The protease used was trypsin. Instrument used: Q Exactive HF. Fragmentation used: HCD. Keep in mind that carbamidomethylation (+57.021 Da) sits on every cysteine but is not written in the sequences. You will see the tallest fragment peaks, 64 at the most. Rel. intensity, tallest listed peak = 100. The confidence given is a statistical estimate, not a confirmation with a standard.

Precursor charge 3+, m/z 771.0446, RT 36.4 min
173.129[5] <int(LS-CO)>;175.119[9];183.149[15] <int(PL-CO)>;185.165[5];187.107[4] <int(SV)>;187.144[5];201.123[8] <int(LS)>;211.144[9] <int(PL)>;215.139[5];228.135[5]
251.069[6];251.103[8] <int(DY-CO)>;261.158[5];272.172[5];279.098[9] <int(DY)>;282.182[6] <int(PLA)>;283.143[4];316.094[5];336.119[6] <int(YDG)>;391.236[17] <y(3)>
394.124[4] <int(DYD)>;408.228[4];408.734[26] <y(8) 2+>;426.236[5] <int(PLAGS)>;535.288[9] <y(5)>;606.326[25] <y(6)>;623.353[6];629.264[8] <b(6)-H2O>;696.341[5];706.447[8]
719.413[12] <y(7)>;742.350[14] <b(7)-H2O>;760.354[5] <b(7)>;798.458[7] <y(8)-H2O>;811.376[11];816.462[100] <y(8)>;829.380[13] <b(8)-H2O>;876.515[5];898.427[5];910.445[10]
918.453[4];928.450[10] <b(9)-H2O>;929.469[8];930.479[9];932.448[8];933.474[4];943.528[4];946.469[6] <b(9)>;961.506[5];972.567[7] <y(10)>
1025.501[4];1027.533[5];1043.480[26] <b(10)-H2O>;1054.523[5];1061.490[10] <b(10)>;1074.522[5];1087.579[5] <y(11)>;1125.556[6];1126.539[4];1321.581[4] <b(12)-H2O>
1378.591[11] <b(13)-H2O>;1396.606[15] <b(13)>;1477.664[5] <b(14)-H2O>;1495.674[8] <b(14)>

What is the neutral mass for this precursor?
A neutral mass of 2310.112 Da follows from (m/z − 1.00728) × 3.

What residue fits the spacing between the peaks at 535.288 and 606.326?
The peaks are 71.038 apart, matching alanine (A) with residue mass 71.037.

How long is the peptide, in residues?
22 residues.

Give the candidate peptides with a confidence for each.
  EPGPHELSVDYDGVPLAGSPFK - very high

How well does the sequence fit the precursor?
A theoretical m/z of 771.0462 puts the error at -2.1 ppm.

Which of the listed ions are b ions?
b7, b9, b10, b13 and b14.